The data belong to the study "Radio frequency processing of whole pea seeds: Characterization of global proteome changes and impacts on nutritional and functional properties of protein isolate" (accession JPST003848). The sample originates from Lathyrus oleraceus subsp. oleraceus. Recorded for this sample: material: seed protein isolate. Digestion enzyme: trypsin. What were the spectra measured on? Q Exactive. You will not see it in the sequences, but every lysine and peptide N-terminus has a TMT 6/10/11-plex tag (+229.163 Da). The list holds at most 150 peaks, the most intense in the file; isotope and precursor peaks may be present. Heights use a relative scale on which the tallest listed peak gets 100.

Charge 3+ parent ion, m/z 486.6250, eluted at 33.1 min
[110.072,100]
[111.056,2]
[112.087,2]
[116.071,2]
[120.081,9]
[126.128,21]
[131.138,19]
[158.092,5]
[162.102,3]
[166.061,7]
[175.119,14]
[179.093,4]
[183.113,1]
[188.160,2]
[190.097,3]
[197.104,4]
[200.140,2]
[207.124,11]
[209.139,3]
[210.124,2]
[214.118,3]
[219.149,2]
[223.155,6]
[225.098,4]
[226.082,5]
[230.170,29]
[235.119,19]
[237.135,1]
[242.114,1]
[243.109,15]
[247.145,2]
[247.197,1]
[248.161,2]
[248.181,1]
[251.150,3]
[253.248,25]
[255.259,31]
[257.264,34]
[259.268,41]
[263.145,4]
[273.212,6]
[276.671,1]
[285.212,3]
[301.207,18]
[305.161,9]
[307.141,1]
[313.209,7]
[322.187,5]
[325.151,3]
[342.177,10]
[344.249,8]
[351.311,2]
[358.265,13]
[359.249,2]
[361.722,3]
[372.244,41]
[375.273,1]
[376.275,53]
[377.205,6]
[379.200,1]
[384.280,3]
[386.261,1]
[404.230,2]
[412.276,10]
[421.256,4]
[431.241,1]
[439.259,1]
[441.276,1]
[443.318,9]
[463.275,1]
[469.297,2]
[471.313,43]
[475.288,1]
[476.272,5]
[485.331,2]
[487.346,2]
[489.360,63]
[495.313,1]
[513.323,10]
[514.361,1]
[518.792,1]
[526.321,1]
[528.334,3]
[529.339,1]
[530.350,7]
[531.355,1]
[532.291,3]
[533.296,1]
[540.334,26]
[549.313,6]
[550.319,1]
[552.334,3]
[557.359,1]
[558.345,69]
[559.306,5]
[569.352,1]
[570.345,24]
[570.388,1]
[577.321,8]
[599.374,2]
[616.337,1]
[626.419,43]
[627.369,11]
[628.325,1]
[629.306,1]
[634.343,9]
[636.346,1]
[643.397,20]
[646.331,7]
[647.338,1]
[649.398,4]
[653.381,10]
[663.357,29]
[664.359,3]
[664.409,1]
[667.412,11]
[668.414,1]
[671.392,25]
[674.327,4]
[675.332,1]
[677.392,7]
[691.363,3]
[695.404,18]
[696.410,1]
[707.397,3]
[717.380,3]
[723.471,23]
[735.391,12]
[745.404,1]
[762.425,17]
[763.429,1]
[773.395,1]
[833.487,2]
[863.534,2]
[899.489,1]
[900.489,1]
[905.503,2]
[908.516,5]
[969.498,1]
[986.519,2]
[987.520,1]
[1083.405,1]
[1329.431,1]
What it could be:
1) M(+15.99)VTGTPHIK [almost certain, 99%]
Modified residues: oxidation on M1
Precursor mass error: +3.7 ppm
Precursor neutral mass: 1456.853 Da
Order not fixed by the main ion series: none
Peak assignments: 110.072 (Imm-H) | 489.360 (y2) | 376.275 (y1) | 626.419 (y3) | 230.170 (intact tag) | 671.392 (b5-CH4SO) | 570.345 (b4-CH4SO) | 723.471 (y4) | 126.128 (reporter) | 131.138 (reporter) | 358.265 (y1-H2O) | 735.391 (b5) | 513.323 (b3-CH4SO) | 412.276 (b2-CH4SO) | 634.343 (b4) | 577.321 (b3) | 377.205 (b1) | 559.306 (b3-H2O) | 476.272 (b2) | 717.380 (b5-H2O) | 707.397 (a5) | 863.534 (y6-H2O) | 905.503 (b7-CH4SO) | 359.249 (y1-NH3) | 441.276 (y6²⁺) | 616.337 (b4-H2O) | 969.498 (b7)
Probable second peptide in the scan: AAVSHVNQVFR [z=3] - 175.119 (y1) | 322.187 (y2) | 372.244 (b2) | 421.256 (y3) | 471.313 (b3) | 549.313 (y4) | 558.345 (b4) | 663.357 (y5) | 695.404 (b5) | 762.425 (y6) | 899.489 (y7) | 908.516 (b7) | 986.519 (y8)